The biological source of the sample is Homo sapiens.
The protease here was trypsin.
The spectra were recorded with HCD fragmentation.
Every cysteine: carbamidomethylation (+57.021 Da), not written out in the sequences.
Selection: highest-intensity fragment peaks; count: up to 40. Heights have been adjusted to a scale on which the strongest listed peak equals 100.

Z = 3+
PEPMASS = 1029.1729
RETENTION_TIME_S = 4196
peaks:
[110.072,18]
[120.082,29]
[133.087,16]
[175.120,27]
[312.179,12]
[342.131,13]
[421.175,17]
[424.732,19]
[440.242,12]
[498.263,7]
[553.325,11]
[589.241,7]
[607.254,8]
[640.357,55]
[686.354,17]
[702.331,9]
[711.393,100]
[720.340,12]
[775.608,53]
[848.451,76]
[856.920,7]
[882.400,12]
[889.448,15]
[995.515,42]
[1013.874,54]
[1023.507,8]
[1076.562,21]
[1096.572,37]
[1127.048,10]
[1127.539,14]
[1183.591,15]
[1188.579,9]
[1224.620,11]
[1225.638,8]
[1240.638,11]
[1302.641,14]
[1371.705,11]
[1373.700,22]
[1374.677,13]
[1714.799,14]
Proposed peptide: TGFDWLLSRPEAPEDFQTFHASLQHR
Probability: 99%
Also possible: -
Modified residues: none
Theoretical neutral mass: 3084.4842 Da
Error: +4.1 ppm
Share of listed intensity explained: 76%
Backbone bonds with an ion: 18 of 25
Protein match: Archaemetzincin-1 (AMZ1, Q400G9)
Residues: 62-87
Organism: Homo sapiens
Observed mass: 3084.497 Da
Residues the ladder does not order: T1-D4, S8-R9, P10-E11, P13-D15
Assigned peaks: y1 (175.120), y2 (312.179), y3 (440.242), y4 (553.325), y5 (640.357), y6 (711.393), y7 (848.451), y7 2+ (424.732), y8 (995.515), y8 2+ (498.263), y9 (1096.572), y10 (1224.620), y11 (1371.705), y11 2+ (686.354), y14 2+ (856.920), y19 2+ (1127.048), y20 2+ (1183.591), b4 (421.175), b5 (607.254), b6 (720.340), b9 (1076.562), b11 (1302.641), b12 (1373.700), b15 (1714.799), b5-H2O (589.241), b6-H2O (702.331), precursor-NH3 3+ (1023.507), int(PED) (342.131), immonium H (110.072), immonium F (120.082)